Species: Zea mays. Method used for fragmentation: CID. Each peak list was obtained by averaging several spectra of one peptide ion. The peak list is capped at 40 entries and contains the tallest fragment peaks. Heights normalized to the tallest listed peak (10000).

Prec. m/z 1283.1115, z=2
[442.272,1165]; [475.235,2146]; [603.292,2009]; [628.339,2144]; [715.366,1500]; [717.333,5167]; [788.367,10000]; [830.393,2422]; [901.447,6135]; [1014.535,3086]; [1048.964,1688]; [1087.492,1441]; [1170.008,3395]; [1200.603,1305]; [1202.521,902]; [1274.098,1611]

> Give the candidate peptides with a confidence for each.
LIGWGTSDAGEDYWLLANQWNR, probability 99%

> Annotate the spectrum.
- y3, 475.24
- y4, 603.29
- b6, 628.34
- b7, 715.37
- y5, 717.33
- y6, 788.37
- b8, 830.39
- y8, 1014.54
- b11, 1087.49
- y20^2, 1170.01
- y9, 1200.60
- b12, 1202.52
- parent-18^2, 1274.10

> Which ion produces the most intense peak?
m/z 788.367 is labelled y6, which refers to the last 6 residues (ANQWNR), charge 1+.

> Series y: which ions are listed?
y3, y4, y5, y6, y8, y9 and y20.